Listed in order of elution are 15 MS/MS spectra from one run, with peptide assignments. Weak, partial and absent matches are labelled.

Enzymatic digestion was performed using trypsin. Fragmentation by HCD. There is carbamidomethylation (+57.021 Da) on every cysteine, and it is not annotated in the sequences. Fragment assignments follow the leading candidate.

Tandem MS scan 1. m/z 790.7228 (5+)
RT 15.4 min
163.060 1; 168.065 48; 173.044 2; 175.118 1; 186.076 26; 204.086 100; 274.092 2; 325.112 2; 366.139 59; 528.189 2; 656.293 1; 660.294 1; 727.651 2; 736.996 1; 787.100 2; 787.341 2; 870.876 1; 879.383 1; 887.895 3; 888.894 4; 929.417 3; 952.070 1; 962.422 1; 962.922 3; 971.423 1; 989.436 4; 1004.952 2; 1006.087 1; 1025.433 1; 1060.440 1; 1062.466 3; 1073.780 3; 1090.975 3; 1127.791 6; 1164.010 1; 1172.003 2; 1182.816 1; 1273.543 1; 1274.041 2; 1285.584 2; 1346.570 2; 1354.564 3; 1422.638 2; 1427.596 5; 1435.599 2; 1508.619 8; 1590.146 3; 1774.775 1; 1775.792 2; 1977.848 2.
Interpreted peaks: 175.118 [y1], 656.293 [y5], 1285.584 [y11], 1422.638 [y12], 168.065 [ox HexNAc-2H2O], 186.076 [ox HexNAc-H2O], 204.086 [ox HexNAc], 366.139 [ox HexHexNAc], 528.189 [ox Hex2HexNAc], 727.651 [Y2+++], 887.895 [Y0++], 989.436 [Y1++], 1062.466 [Y1+Fuc++], 1090.975 [Y2++], 1164.010 [Y2+Fuc++], 1172.003 [Y3++], 1774.775 [Y0], 1977.848 [Y1], 1775.792 [Y0 13C]
Best candidate: N(HexNAc6Hex5Fuc1)HTHGACLVECPSHR (prob. 90%)
Formula: C155H249N33O82S2 | Intensity explained: 78% | Cleavages seen: 4 of 14 | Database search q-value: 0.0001 | Observed mass: 3948.578 Da

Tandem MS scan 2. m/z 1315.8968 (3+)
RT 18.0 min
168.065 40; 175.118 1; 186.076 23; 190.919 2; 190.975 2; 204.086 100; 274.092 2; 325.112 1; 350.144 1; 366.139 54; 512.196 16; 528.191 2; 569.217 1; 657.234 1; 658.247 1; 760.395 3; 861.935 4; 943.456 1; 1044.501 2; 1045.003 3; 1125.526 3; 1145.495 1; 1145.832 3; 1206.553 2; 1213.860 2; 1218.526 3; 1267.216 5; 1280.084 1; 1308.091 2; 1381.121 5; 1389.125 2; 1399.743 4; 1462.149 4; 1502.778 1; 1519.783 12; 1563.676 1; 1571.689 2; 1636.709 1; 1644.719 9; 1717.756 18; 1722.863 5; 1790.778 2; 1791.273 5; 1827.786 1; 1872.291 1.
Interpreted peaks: nothing assigned
Best candidate: none found
Observed mass: 3944.669 Da

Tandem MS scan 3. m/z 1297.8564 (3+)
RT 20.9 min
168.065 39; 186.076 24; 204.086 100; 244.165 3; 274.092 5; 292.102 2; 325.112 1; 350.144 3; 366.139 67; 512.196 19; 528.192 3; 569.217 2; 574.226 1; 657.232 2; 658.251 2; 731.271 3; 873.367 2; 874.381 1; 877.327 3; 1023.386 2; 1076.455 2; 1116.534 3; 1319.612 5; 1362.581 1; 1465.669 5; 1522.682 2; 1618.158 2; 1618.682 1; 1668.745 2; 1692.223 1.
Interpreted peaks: 244.165 [y2], 574.226 [b5], 873.367 [b8], 168.065 [ox HexNAc-2H2O], 186.076 [ox HexNAc-H2O], 204.086 [ox HexNAc], 274.092 [ox NeuAc-H2O], 292.102 [ox NeuAc], 366.139 [ox HexHexNAc], 512.196 [ox HexHexNAcFuc], 528.192 [ox Hex2HexNAc], 657.232 [ox HexHexNAcNeuAc], 1116.534 [Y0], 1319.612 [Y1], 1465.669 [Y1+Fuc], 1522.682 [Y2], 1668.745 [Y2+Fuc]
Best candidate: NECGILADPK, glycosylated (about 2774 Da of glycan, composition uncertain), taking the precursor as the M+1 isotope peak (prob. 90%)
Observed mass: 3890.547 Da

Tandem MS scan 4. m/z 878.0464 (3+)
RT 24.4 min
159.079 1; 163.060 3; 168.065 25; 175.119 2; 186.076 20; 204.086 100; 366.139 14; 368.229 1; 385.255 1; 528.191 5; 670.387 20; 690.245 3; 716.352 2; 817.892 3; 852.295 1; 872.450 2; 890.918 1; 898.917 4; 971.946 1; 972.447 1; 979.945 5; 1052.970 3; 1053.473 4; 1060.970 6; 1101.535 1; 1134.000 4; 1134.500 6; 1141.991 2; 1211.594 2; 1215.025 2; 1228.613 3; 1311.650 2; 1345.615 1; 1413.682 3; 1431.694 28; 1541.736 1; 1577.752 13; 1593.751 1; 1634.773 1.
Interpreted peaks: 175.119 [y1], 385.255 [y3], 670.387 [y6], 872.450 [y8], 368.229 [y3-NH3], 168.065 [ox HexNAc-2H2O], 186.076 [ox HexNAc-H2O], 204.086 [ox HexNAc], 366.139 [ox HexHexNAc], 528.191 [ox Hex2HexNAc], 716.352 [Y1++], 817.892 [Y2++], 890.918 [Y2+Fuc++], 898.917 [Y3++], 979.945 [Y4++], 1060.970 [Y5++], 1228.613 [Y0], 1431.694 [Y1], 1577.752 [Y1+Fuc], 1634.773 [Y2]
Best candidate: EN(HexNAc3Hex4Fuc1)ISDPTSPLR (prob. 90%)
Formula: C105H174N18O59 | Intensity explained: 86% | Cleavages seen: 4 of 10 | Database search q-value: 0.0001 | Observed mass: 2631.117 Da

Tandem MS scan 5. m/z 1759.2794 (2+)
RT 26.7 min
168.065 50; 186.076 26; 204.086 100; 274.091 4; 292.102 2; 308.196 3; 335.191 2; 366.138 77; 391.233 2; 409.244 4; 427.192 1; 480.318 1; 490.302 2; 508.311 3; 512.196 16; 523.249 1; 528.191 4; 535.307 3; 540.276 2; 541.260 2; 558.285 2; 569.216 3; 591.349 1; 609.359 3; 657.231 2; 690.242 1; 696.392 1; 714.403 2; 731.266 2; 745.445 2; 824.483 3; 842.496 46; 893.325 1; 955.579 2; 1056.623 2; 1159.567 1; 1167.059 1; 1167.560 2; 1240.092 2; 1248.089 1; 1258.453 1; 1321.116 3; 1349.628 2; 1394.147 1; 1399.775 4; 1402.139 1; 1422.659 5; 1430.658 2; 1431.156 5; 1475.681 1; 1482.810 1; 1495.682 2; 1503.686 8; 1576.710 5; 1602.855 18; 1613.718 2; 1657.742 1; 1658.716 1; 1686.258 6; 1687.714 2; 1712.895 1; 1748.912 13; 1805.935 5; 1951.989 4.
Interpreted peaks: 335.191 [y3], 535.307 [y5], 745.445 [y7], 842.496 [y8], 955.579 [y9], 1056.623 [y10], 558.285 [b6], 824.483 [y8-H2O], 427.192 [b5-H2O], 540.276 [b6-H2O], 541.260 [b6-NH3], 168.065 [ox HexNAc-2H2O], 186.076 [ox HexNAc-H2O], 204.086 [ox HexNAc], 366.138 [ox HexHexNAc], 512.196 [ox HexHexNAcFuc], 528.191 [ox Hex2HexNAc], 1399.775 [Y0], 1602.855 [Y1], 1748.912 [Y1+Fuc], 1805.935 [Y2], 1951.989 [Y2+Fuc], 308.196 [LPP internal], 409.244 [TLPP internal], 508.311 [PPITV internal], 609.359 [PPITVT internal]
Best candidate: ASNATLPPITVTSK with an N-glycan of about 2118 Da, composition not settled (prob. 90%)
Observed mass: 3516.544 Da

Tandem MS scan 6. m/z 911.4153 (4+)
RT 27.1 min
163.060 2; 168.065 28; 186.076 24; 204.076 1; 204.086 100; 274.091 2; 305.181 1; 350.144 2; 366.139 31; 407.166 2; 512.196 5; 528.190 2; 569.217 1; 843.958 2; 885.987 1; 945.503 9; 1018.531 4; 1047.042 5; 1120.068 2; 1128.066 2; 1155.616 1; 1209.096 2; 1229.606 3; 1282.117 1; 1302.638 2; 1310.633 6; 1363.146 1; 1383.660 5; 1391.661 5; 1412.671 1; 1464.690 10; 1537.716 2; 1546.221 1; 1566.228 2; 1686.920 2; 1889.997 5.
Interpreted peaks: nothing assigned
Best candidate: unknown
Observed mass: 3641.632 Da

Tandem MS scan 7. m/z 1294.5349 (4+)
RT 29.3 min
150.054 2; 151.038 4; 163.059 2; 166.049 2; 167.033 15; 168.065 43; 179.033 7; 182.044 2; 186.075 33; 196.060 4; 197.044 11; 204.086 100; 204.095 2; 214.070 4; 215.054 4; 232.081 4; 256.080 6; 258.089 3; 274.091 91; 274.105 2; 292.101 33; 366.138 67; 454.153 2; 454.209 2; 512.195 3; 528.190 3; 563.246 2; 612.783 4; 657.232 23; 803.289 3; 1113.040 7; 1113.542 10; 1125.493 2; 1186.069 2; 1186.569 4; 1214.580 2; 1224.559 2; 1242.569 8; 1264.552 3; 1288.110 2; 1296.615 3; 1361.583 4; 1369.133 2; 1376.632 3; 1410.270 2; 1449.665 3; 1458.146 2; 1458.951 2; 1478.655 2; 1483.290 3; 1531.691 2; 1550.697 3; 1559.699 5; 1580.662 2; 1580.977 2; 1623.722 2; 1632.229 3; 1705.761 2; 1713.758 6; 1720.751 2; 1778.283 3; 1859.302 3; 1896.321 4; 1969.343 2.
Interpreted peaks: nothing assigned
Best candidate: unidentified
Observed mass: 5174.110 Da

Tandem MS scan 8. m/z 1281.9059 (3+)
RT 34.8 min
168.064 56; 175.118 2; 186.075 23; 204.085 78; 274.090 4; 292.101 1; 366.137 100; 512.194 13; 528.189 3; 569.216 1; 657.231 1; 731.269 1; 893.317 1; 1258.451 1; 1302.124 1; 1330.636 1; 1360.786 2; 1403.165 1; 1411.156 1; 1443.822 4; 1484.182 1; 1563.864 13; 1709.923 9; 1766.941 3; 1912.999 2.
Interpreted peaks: nothing assigned
Best candidate: unknown
Observed mass: 3842.696 Da

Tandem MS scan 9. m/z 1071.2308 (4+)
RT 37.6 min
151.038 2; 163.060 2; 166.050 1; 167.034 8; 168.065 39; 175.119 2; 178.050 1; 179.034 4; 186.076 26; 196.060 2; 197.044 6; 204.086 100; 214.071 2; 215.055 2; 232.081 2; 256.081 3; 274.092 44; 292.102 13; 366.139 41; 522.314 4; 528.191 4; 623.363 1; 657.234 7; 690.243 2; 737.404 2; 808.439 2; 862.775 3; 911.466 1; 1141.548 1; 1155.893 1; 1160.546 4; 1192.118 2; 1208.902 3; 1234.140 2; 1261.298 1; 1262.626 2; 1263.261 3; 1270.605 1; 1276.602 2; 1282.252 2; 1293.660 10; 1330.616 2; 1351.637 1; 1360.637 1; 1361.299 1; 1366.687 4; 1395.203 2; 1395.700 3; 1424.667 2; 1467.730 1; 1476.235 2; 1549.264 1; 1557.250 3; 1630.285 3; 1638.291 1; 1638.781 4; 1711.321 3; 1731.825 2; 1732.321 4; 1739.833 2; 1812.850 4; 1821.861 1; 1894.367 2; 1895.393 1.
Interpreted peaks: 175.119 [y1], 522.314 [y4], 623.363 [y5], 737.404 [y6], 808.439 [y7], 168.065 [ox HexNAc-2H2O], 186.076 [ox HexNAc-H2O], 204.086 [ox HexNAc], 274.092 [ox NeuAc-H2O], 292.102 [ox NeuAc], 366.139 [ox HexHexNAc], 528.191 [ox Hex2HexNAc], 657.234 [ox HexHexNAcNeuAc], 862.775 [Y1+++], 911.466 [Y1+Fuc+++], 1192.118 [Y0++], 1293.660 [Y1++], 1366.687 [Y1+Fuc++], 1395.203 [Y2++], 1476.235 [Y3++], 1557.250 [Y4++], 1638.291 [Y5++], 1395.700 [Y2++ 13C], 1638.781 [Y5++ 13C]
Best candidate: LGLSFNSISAVDN(HexNAc4Hex4Fuc1NeuAc1)GSLANTPHLR as its M+1 isotope (prob. 90%)
Formula: C176H286N36O86 | Intensity explained: 77% | Cleavages seen: 5 of 22 | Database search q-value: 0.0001 | Observed mass: 4280.894 Da (M+1 peak)

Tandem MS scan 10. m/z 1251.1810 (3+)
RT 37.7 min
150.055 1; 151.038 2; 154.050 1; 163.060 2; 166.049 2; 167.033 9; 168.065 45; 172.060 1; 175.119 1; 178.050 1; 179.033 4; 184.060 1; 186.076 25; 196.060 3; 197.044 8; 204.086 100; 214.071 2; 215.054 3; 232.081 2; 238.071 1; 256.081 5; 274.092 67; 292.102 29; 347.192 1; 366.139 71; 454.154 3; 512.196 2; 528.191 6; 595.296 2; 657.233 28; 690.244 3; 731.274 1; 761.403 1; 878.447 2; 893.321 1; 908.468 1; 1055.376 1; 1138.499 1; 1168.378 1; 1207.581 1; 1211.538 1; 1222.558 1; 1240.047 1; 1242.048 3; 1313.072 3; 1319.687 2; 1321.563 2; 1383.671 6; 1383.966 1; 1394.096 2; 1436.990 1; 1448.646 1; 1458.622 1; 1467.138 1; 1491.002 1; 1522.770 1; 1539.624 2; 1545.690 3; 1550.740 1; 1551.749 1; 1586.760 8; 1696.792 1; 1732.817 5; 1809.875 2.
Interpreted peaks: 347.192 [y3], 761.403 [y7], 908.468 [y8], 168.065 [ox HexNAc-2H2O], 186.076 [ox HexNAc-H2O], 204.086 [ox HexNAc], 274.092 [ox NeuAc-H2O], 292.102 [ox NeuAc], 366.139 [ox HexHexNAc], 512.196 [ox HexHexNAcFuc], 528.191 [ox Hex2HexNAc], 657.233 [ox HexHexNAcNeuAc], 1138.499 [Y5++], 1383.671 [Y0], 1586.760 [Y1], 1732.817 [Y1+Fuc]
Best candidate: NM(ox)TLFSDLVAEK, glycosylated (about 2368 Da of glycan, composition uncertain) (prob. 90%)
Observed mass: 3750.521 Da

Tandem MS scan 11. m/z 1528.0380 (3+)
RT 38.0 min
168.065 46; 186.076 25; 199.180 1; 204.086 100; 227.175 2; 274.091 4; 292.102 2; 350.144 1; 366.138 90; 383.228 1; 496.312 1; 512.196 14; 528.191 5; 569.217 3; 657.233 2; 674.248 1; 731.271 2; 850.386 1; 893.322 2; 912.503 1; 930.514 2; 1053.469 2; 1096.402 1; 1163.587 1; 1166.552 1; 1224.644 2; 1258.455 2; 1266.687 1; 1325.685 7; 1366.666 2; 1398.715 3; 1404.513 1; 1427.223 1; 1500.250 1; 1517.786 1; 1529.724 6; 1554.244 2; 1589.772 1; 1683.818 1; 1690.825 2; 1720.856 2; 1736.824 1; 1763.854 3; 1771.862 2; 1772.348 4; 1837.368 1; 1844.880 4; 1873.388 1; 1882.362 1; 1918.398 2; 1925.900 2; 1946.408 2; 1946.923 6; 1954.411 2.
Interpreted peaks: nothing assigned
Best candidate: no reliable match
Observed mass: 4581.092 Da

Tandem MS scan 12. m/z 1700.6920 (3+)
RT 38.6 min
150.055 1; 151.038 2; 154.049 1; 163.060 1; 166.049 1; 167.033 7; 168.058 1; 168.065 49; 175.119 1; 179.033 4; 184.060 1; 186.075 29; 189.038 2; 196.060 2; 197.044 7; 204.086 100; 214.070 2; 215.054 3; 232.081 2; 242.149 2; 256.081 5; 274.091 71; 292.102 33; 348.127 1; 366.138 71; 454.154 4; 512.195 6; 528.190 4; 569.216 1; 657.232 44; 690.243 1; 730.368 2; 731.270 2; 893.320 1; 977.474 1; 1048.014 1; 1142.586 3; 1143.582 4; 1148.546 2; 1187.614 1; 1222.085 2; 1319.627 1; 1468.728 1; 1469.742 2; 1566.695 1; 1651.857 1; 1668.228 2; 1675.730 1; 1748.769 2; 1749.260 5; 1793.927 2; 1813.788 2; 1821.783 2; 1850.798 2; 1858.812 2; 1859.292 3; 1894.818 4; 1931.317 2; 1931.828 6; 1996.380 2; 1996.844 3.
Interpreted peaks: nothing assigned
Best candidate: no confident match
Observed mass: 5099.054 Da

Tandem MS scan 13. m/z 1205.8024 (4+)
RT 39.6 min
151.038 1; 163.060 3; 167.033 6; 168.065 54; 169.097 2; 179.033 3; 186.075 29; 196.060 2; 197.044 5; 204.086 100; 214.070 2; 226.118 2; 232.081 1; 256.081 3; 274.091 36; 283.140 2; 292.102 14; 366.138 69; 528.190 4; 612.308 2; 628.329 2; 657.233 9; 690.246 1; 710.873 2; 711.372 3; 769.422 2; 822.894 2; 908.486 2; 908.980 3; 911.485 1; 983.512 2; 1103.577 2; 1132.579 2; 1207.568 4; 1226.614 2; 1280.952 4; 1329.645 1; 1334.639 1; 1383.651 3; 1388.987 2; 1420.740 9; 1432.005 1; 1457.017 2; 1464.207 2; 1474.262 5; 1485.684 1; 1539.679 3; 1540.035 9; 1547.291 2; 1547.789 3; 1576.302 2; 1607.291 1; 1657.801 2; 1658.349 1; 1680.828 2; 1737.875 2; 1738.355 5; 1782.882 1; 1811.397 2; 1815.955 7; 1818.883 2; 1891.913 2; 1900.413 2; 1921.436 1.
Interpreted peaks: nothing assigned
Best candidate: no confident match
Observed mass: 4819.180 Da

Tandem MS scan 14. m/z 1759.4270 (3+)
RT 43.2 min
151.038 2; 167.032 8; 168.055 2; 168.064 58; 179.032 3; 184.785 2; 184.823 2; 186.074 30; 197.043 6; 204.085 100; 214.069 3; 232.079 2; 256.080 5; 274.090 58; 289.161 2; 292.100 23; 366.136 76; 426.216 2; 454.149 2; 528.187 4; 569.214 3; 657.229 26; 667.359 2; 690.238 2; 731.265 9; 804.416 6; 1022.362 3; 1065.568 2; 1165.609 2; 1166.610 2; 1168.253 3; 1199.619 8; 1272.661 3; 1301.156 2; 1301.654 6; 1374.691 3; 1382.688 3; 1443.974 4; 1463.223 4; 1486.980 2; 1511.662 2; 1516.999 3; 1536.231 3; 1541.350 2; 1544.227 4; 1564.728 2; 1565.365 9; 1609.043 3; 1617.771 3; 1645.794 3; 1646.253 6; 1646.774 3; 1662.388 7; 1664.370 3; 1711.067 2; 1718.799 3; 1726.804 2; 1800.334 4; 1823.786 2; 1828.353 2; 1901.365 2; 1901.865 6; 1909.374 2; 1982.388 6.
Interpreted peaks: 289.161 [y2], 426.216 [y3], 667.359 [y5], 804.416 [y6], 1165.609 [y9], 168.064 [ox HexNAc-2H2O], 186.074 [ox HexNAc-H2O], 204.085 [ox HexNAc], 274.090 [ox NeuAc-H2O], 292.100 [ox NeuAc], 366.136 [ox HexHexNAc], 528.187 [ox Hex2HexNAc], 657.229 [ox HexHexNAcNeuAc], 1199.619 [Y1++], 1272.661 [Y1+Fuc++], 1301.156 [Y2++], 1463.223 [Y4++], 1544.227 [Y5++], 1166.610 [y9 13C], 1301.654 [Y2++ 13C]
Best candidate: LGSFEGLVN(HexNAc6Hex7Fuc1NeuAc2)LTFIHLQHNR (prob. 90%)
Formula: C218H347N37O112 | Intensity explained: 74% | Cleavages seen: 5 of 18 | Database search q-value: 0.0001 | Observed mass: 5275.259 Da

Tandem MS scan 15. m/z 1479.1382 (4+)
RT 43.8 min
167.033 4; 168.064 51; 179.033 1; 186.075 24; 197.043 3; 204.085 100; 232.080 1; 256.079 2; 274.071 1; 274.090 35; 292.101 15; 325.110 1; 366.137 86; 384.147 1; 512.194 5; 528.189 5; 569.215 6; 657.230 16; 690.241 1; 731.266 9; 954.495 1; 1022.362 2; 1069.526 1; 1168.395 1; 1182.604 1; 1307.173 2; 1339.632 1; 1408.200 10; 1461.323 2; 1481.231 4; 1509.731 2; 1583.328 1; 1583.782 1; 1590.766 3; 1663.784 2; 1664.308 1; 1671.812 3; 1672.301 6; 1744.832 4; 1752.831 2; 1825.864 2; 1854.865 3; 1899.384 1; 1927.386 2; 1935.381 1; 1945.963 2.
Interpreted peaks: nothing assigned
Best candidate: no peptide assigned
Observed mass: 5912.524 Da